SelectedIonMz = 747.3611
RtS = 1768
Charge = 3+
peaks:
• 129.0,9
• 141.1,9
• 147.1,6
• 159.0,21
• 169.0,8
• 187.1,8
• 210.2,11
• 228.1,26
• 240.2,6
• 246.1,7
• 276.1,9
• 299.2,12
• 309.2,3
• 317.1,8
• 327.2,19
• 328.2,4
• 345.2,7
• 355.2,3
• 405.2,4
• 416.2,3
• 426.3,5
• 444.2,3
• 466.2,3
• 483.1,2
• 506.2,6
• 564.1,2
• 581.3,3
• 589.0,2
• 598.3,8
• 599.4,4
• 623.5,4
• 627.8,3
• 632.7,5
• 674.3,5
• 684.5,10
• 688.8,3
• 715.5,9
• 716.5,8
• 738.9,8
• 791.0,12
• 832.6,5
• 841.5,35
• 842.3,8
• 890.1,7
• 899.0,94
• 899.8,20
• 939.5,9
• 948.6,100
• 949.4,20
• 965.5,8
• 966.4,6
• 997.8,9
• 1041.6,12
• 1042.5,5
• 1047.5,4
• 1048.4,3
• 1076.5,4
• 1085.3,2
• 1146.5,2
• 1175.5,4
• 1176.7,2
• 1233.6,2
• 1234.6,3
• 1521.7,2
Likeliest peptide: ASSVVN(+0.98)TAFEQREVSQTEEK, 95%
PTMs: deamidation on N6 | Formula: C93H150N26O38 | Backbone bonds with an ion: 12 of 19 | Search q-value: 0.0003 | Observed mass: 2239.061 Da | Residues the ladder does not order: A8-E10, Q11-Q16
Labelled peaks:
- y1-H2O, 129.0
- b2-H2O, 141.1
- y1, 147.1
- b2, 159.0
- b3-H2O, 228.1
- b3, 246.1
- y2, 276.1
- a4, 317.1
- b4-H2O, 327.2
- b4, 345.2
- y3, 405.2
- a5, 416.2
- b5-H2O, 426.3
- b5, 444.2
- y4, 506.2
- y16^3, 632.7
- y13^2, 791.0
- y14^2, 841.5
- y15^2, 899.0
- y16-H2O^2, 939.5
- y16^2, 948.6
- y17^2, 997.8
- y18^2, 1041.6
- b19^2, 1047.5
- y19^2, 1085.3
- y10, 1233.6

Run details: Peptides were produced with trypsin as the protease. Which instrument and fragmentation? Orbitrap Fusion and HCD. Fragments were measured at unit resolution, so match them within 0.5 m/z.